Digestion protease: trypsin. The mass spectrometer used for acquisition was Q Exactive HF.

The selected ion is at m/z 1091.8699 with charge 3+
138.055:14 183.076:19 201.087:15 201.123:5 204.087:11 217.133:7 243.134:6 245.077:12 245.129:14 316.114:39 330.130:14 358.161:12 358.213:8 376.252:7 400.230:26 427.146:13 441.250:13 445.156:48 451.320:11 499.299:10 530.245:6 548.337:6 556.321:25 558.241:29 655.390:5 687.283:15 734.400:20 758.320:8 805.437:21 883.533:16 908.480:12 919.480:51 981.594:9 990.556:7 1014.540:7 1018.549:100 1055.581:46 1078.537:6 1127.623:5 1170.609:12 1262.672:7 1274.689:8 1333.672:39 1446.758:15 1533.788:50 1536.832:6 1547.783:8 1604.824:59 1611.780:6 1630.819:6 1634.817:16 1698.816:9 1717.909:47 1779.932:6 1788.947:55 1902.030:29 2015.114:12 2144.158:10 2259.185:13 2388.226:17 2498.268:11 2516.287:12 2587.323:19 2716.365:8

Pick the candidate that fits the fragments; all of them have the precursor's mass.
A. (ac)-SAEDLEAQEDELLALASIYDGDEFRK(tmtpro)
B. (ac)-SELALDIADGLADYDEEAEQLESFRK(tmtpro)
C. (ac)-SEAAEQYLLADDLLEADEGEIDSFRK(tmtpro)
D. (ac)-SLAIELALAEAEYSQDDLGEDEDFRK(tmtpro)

A, (ac)-SAEDLEAQEDELLALASIYDGDEFRK(tmtpro). How many b and y ions match? 24 for A, 1 for B, 4 for C and 2 for D.

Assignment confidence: 0.99
Identified fragments: 183.08 is b2-H2O, 201.09 is b2, 201.12 is internal SI, 243.13 is internal LE, 245.08 is internal ED, 316.11 is internal AED, 330.13 is b3, 358.16 is internal EDL, 427.15 is b4-H2O, 445.16 is b4, 451.32 is y1, 530.25 is a5, 558.24 is b5, 687.28 is b6, 758.32 is b7, 883.53 is y4, 1055.58 is y6, 1170.61 is y7, 1333.67 is y8, 1446.76 is y9, 1533.79 is y10, 1604.82 is y11, 1717.91 is y12, 1788.95 is y13, 1902.03 is y14, 2015.11 is y15, 2144.16 is y16, 2259.19 is y17, 2388.23 is y18, 2498.27 is y19-H2O, 2516.29 is y19, 2587.32 is y20, 2716.37 is y21